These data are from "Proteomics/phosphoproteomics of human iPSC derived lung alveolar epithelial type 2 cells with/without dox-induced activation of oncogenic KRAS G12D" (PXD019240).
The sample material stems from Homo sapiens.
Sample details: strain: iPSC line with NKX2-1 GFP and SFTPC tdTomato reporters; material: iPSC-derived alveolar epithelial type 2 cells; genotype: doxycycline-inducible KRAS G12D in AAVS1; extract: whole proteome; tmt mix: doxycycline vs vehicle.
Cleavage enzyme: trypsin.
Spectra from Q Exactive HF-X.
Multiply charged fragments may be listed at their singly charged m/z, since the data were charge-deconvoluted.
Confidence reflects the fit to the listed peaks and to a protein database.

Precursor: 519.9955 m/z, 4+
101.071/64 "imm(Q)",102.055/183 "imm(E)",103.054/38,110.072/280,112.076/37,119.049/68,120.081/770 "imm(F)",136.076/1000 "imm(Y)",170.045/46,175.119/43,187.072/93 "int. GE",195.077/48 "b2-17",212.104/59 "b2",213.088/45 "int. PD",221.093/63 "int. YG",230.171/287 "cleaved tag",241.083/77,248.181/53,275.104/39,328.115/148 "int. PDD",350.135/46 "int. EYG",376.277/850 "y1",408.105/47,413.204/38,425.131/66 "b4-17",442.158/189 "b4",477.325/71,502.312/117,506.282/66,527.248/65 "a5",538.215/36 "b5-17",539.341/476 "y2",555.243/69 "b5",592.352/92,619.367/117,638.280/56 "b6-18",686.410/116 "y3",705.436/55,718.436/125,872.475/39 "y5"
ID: NPDDITQEEYGEFYK[TMT6plex] - confident, 99%
Mods: a TMT 6/10/11-plex tag on K15
Formula: C90[13C]4H134N19[15N]O33
Precursor mass error: +0.1 ppm
Matched intensity: 77%
Backbone bonds with an ion: 7 of 14
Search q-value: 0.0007
Protein: Heat shock protein HSP 90-beta (HSP90AB1, P08238)
Precursor neutral mass: 2075.953 Da